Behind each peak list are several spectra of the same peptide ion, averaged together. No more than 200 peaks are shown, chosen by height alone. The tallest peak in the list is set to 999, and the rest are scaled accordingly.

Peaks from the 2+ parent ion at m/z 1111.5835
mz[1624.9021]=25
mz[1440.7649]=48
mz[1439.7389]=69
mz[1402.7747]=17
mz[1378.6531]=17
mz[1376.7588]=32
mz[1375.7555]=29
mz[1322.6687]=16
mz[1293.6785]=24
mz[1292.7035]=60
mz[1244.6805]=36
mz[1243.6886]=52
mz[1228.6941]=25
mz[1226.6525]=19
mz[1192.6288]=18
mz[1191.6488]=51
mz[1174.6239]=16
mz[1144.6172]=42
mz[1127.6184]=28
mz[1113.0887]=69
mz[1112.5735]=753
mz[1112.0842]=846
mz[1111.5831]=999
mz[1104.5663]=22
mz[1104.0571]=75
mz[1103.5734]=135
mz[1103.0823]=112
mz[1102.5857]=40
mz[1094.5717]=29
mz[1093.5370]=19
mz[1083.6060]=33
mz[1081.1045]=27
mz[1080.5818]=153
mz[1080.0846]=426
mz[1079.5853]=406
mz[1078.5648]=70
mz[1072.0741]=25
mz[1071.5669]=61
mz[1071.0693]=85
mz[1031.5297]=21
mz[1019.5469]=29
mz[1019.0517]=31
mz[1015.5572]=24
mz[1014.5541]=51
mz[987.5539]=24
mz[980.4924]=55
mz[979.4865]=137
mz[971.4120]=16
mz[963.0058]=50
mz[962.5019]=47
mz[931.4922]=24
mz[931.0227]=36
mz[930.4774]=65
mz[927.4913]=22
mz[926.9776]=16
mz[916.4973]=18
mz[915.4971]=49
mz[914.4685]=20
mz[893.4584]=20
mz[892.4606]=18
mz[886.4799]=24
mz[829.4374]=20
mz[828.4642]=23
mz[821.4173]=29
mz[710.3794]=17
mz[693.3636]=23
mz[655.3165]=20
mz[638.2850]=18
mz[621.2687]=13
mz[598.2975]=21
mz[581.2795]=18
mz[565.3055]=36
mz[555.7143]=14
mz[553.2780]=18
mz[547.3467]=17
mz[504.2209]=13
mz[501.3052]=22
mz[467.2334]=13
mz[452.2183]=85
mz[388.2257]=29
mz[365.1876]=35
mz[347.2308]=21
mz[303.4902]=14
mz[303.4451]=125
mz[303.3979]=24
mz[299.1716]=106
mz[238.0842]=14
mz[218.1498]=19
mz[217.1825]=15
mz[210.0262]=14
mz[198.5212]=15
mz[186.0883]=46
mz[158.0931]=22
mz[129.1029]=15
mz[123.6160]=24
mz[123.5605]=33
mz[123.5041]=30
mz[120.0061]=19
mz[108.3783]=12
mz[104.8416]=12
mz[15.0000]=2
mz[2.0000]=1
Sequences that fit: {"NALANNGKFTLVSAQQLSM(+15.99)AK": "99%"}
Elemental formula: C95H160N28O31S
Theoretical neutral mass: 2221.1525 Da
Matched intensity: 86%
Peaks accounted for:
1111.5831: prec++
1112.0842: prec++ isotope
1112.5735: prec++ 2nd isotope
1080.0846: prec-CH4SO++ isotope
1079.5853: prec-CH4SO++
1080.5818: prec-CH4SO++ 2nd isotope
979.4865: y9
1103.5734: prec-NH3++ isotope
1103.0823: prec-NH3++
299.1716: b3
452.2183: y4
1104.0571: prec-NH3++ 2nd isotope
1078.5648: y10
1439.7389: y13
1113.0887: prec++ 3rd isotope
930.4774: b9
1292.7035: y12
980.4924: y9 isotope
1243.6886: b12
1191.6488: y11
1014.5541: y10-CH4SO
963.0058: y18++ isotope
915.4971: y9-CH4SO
1440.7649: y13 isotope
962.5019: y18++
186.0883: b2
1144.6172: b11
1102.5857: prec-H2O++
565.3055: y5
1244.6805: b12 isotope
365.1876: y3
1376.7588: y13-CH4SO isotope
1019.0517: y19++
1375.7555: y13-CH4SO
388.2257: y4-CH4SO
821.4173: y7
1019.5469: y19++ isotope
1624.9021: y15
1228.6941: y12-CH4SO
931.4922: b9 isotope
1015.5572: y10-CH4SO isotope
693.3636: y6
828.4642: y8-CH4SO
927.4913: y17++ isotope
158.0931: a2
501.3052: y5-CH4SO
1104.5663: prec-NH3++ 3rd isotope
1031.5297: b10
598.2975: b6
829.4374: b16++
893.4584: y8 isotope
655.3165: b7
1226.6525: b12-NH3
218.1498: y2
916.4973: y9-CH4SO isotope
638.2850: b7-NH3
892.4606: y8
581.2795: b6-NH3
1174.6239: y11-NH3
926.9776: y17++
129.1029: y1-H2O
467.2334: b5-NH3

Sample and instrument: Taxon: Escherichia coli. Fragmentation technique: HCD.